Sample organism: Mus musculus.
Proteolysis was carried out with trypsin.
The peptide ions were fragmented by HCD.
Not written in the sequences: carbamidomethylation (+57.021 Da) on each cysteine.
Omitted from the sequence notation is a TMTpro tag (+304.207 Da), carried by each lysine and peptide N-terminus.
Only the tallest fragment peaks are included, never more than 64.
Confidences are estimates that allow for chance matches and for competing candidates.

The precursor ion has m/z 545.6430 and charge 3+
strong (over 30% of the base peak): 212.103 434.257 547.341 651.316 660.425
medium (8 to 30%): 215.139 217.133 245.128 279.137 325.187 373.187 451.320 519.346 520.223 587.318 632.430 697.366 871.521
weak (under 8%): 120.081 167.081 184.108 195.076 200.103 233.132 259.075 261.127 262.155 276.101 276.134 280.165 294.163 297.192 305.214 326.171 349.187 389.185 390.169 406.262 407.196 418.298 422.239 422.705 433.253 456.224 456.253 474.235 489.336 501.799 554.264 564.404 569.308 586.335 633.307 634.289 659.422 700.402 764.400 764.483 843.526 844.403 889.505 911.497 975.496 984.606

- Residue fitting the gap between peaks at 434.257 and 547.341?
  The observed gap, 113.084, agrees with the residue mass of leucine or isoleucine (L/I), 113.084.

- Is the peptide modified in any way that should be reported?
  Yes. Modification list: oxidation on M10.

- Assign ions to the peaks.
  279.137	y2 +M[+15.9949]L
407.196	y3 +Q
554.264	y4 +F
651.316	y5 +P
764.400	y6 +I
975.496	y8 +PN
434.257	b1 +E
547.341	b2 +L
660.425	b3 +I
871.521	b5 +PN
984.606	b6 +I
215.139	y2-CH4SO
261.127	y2-H2O
389.185	y3-H2O
390.169	y3-NH3
587.318	y5-CH4SO
634.289	y5-NH3
700.402	y6-CH4SO
911.497	y8-CH4SO
406.262	a1
519.346	a2
632.430	a3
843.526	a5
184.108	int(PN-CO)
212.103	int(PN)
217.133	int(PF-CO)
245.128	int(PF)
276.101	int(QM[+15.9949])
276.134	int(FQ)
325.187	int(IPN)
373.187	int(PFQ)
422.239	int(PNIP)
520.223	int(PFQM[+15.9949])
569.308	int(PNIPF)
697.366	int(PNIPFQ)
120.081	Imm-F
305.214	cleaved tag

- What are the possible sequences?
  ELIPNIPFQM[+15.9949]L (99%)